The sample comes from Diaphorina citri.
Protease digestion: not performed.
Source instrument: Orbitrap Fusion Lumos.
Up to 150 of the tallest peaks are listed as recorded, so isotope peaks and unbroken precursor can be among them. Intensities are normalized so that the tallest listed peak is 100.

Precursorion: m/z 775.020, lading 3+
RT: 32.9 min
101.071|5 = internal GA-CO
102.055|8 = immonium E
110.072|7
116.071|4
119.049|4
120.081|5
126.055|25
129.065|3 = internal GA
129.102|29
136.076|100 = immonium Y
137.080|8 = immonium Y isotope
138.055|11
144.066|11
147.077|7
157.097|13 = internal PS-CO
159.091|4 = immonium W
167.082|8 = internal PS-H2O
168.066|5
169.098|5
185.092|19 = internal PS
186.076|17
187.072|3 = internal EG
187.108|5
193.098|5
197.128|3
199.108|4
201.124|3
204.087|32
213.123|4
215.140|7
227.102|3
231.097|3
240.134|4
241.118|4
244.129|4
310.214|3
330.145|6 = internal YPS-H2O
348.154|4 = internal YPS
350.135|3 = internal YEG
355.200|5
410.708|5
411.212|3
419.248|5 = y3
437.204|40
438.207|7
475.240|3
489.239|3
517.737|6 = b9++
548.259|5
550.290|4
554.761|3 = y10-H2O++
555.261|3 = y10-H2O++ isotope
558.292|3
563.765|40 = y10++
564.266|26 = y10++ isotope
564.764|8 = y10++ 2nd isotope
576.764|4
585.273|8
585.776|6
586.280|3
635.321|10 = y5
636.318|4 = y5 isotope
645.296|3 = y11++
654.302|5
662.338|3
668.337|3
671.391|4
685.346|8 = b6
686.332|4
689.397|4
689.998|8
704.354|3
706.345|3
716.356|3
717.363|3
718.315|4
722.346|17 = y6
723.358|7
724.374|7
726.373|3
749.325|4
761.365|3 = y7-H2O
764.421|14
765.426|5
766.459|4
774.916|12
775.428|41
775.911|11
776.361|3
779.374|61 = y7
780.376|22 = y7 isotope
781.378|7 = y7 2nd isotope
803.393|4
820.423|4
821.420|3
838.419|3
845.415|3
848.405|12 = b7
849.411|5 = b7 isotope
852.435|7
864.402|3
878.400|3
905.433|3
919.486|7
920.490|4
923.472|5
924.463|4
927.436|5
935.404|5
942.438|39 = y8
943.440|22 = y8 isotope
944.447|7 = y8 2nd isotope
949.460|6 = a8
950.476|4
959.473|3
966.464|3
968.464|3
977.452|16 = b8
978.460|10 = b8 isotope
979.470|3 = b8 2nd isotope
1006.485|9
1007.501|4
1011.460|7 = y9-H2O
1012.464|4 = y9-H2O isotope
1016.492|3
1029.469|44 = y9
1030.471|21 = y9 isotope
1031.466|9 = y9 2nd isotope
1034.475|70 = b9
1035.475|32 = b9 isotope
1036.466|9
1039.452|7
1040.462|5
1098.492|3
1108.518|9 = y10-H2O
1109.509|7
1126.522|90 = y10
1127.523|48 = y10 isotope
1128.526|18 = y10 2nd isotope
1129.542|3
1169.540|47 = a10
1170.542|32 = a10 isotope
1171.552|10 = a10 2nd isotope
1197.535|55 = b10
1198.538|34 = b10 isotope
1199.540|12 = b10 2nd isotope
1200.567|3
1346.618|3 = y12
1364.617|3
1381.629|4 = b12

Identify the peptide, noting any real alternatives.
VWRDGAYEGYPSYGSSERLM
Match confidence: 0.99

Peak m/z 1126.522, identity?
m/z 1126.522 is labelled y10, which refers to the last 10 residues (PSYGSSERLM), charge 1+.

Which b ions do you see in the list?
b6, b7, b8, b9, b10 and b12.

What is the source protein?
Uncharacterized protein LOC103523241 (LOC103523241, A0A1S3DSU7), residues 149 to 168.